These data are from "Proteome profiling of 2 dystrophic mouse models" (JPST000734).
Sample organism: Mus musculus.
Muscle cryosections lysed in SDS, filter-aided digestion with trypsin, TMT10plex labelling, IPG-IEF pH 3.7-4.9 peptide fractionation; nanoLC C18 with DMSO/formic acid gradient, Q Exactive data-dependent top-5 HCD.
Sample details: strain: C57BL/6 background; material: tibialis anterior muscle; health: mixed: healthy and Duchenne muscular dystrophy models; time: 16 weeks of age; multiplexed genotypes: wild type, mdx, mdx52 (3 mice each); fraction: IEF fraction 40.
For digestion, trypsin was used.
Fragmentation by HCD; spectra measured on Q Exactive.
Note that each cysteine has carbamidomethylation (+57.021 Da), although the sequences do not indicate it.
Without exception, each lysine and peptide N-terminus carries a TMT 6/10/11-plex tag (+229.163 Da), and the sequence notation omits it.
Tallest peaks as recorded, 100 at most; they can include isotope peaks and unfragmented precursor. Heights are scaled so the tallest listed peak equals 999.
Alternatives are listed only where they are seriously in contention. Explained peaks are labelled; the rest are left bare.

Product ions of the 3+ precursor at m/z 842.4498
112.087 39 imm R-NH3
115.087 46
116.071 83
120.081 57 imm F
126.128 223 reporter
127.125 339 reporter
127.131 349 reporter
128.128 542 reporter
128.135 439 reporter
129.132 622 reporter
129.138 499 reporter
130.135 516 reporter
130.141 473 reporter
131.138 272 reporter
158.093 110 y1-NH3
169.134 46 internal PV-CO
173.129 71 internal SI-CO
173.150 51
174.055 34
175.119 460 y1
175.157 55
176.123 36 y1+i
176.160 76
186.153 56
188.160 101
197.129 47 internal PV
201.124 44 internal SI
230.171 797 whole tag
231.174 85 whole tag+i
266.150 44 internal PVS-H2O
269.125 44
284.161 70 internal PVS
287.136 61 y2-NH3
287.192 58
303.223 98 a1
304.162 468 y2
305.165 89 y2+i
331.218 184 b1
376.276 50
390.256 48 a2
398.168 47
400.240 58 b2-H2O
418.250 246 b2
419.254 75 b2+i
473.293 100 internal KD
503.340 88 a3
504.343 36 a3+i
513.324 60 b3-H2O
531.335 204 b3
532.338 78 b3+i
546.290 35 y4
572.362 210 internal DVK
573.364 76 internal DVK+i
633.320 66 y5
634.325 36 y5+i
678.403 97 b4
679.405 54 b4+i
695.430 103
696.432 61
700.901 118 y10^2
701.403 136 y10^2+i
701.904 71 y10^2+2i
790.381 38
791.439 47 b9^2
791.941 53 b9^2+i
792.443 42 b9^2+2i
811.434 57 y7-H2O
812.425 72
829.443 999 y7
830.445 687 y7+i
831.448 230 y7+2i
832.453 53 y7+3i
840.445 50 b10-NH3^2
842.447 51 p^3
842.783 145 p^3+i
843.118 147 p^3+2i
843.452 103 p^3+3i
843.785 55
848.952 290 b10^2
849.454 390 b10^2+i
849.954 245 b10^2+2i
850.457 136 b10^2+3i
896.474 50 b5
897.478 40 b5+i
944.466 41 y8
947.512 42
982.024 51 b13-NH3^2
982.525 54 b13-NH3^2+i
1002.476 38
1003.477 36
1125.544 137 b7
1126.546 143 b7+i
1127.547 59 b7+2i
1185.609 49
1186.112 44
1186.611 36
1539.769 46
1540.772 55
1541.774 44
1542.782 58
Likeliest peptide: TSIFW[+31.9898]NDVKDPVSIEER, probability 90%
Modifications: dioxidation on W5
Molecular formula: C107[13C]8H179N25[15N]2O36
Calculated mass: 2524.3215 Da
Backbone bonds with an ion: 12 of 16
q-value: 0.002
From protein: Eukaryotic translation initiation factor 3 subunit B (Eif3b, Q8JZQ9)
Organism: Mus musculus
Residues whose order the peaks leave open: N6-D7, V8-K9, P11-V12, I14-E15